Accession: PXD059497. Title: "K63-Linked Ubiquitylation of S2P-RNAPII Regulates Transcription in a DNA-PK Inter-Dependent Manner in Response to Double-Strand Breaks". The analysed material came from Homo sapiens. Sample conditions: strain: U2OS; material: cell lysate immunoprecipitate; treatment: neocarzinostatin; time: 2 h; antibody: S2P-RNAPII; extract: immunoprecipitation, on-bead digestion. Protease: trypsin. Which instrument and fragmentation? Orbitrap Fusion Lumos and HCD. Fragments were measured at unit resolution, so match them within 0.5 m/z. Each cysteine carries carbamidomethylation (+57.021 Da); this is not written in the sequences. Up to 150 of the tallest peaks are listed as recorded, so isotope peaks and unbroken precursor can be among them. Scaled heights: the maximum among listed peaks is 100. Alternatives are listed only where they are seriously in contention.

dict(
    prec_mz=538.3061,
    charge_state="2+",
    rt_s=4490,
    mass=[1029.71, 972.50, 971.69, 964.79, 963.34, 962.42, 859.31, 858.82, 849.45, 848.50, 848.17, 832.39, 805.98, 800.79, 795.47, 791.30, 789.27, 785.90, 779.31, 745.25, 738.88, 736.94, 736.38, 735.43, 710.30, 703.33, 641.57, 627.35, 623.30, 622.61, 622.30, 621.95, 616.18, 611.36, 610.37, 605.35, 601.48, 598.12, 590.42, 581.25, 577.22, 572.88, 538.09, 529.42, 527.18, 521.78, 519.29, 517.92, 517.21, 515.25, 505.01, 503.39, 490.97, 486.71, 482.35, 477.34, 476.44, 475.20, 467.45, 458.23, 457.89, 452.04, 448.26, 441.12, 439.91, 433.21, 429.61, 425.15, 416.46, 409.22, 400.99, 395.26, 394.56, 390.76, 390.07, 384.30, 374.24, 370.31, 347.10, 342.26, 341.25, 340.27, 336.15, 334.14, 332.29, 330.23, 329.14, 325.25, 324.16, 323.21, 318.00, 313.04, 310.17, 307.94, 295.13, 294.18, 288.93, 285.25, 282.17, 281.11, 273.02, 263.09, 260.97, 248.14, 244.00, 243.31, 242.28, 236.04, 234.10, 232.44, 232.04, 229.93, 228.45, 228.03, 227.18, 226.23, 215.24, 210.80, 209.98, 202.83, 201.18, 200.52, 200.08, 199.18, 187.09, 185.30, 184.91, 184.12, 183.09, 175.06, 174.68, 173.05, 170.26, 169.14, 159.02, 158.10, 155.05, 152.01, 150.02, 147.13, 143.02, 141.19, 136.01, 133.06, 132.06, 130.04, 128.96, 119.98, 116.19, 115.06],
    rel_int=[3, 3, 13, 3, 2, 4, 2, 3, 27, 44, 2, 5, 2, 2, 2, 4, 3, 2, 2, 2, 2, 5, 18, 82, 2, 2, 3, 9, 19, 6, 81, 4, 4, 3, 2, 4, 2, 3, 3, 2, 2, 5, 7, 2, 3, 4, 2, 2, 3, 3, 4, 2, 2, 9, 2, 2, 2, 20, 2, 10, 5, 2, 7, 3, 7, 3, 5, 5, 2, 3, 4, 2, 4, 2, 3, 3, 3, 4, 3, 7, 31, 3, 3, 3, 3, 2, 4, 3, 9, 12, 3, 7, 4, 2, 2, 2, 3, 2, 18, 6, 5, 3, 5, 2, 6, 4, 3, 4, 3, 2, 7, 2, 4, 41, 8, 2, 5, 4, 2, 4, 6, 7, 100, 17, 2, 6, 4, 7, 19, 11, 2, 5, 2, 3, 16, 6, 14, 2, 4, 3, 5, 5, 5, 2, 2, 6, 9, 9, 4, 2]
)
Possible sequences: {"NLLIFGWGR": 0.99}
Molecular formula: C52H78N14O11
Error: +0.2 ppm
Share of listed intensity explained: 48%
Bonds covered: 6 of 8
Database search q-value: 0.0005
Protein: Chromodomain-helicase-DNA-binding protein 6 (CHD6, Q8TD26)
Location: 1103-1111
Taxon: Homo sapiens
Precursor neutral mass: 1074.598 Da
Stretches of unproven order: N1-L2, G6-W7
Interpreted peaks: F immonium 119.98 | y1-NH3 158.10 | W immonium 159.02 | y1 175.06 | a2 200.08 | b2 228.03 | y2 232.04 | b3-H2O 323.21 | b3 341.25 | y4-NH3 458.23 | y4 475.20 | y5 622.30 | y6 735.43 | y6 isotope 736.38 | y7 848.50 | y7 isotope 849.45